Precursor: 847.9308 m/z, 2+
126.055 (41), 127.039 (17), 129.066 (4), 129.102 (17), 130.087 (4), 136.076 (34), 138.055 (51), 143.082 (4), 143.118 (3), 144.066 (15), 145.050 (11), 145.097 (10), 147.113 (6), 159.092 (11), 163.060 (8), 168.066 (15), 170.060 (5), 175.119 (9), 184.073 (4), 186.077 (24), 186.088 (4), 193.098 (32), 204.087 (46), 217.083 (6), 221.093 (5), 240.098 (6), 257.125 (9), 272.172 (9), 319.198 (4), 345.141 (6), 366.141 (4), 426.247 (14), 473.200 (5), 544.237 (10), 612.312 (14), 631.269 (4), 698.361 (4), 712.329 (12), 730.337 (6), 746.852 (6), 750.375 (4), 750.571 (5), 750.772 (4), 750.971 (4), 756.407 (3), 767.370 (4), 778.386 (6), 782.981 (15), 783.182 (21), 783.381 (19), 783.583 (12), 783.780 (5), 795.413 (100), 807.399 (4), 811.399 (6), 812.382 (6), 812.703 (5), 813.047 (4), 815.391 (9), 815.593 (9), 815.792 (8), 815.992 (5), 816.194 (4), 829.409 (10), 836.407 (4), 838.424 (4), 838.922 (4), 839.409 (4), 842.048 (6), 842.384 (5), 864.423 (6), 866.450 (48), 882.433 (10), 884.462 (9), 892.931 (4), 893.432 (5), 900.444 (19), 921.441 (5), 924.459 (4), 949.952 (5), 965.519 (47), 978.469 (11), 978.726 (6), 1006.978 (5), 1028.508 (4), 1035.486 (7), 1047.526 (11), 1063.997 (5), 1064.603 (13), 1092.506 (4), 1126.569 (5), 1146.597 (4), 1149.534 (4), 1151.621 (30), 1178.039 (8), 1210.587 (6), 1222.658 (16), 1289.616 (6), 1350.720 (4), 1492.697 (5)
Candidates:
- SEQQASVVAPPNSQPR: very high, 99%
Precursor mass error: +5.1 ppm
Intensity explained: 34%
Bonds covered: 11 of 15
From protein: Putative cuticle protein (BmorCPR148, C0H6Z0)
Position in protein: 228-243
Observed mass: 1693.847 Da
Cleavage: one end was not made by the enzyme
Peak assignments: 175.119 y(1), 272.172 y(2), 698.361 y(6), 795.413 y(7), 866.450 y(8), 965.519 y(9), 1151.621 y(11), 1222.658 y(12), 1350.720 y(13), 217.083 b(2), 345.141 b(3), 473.200 b(4), 544.237 b(5), 631.269 b(6), 730.337 b(7), 829.409 b(8), 900.444 b(9), 778.386 y(7)-NH3, 712.329 b(7)-H2O, 811.399 b(8)-H2O, 812.382 b(8)-NH3, 882.433 b(9)-H2O, 838.922 prec-H2O^2, 839.409 prec-NH3^2

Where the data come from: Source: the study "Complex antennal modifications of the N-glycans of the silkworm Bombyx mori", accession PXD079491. This sample is of Bombyx mori origin. The sample: extract: HILIC glycopeptide enrichment, trypsin in-solution digest. Enzyme: trypsin. Data were collected with HCD fragmentation on Q Exactive HF.